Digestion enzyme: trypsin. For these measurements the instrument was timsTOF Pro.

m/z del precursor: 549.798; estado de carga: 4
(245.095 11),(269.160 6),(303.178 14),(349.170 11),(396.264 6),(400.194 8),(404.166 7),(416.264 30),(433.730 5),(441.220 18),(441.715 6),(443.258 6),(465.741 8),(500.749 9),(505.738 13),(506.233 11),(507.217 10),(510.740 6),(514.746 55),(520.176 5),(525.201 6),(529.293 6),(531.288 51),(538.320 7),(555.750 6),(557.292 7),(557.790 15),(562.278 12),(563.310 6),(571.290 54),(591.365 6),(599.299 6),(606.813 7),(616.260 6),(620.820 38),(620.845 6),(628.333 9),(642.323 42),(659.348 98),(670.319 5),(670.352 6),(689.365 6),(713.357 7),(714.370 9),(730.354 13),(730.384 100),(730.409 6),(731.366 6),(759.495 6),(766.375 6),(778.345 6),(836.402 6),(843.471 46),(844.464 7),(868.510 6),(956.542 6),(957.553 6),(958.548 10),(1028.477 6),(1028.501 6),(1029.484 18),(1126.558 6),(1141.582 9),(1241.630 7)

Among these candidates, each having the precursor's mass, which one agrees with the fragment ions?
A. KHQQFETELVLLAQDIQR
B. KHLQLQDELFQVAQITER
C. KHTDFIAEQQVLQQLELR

(A)

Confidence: firm, 99%
Matched peaks: 730.384 -> y6, 659.348 -> y5, 514.746 -> b8++, 571.290 -> b9++, 531.288 -> y4, 843.471 -> y7, 642.323 -> y5-NH3, 620.820 -> b10++, 416.264 -> y3, 441.220 -> b7-H2O++, 303.178 -> y2, 505.738 -> b8-H2O++, 562.278 -> b9-H2O++, 506.233 -> b8-NH3++, 1141.582 -> b9, 713.357 -> y6-NH3, 957.553 -> y8 M+1, 1028.477 -> b8, 441.715 -> b7-NH3++, 956.542 -> y8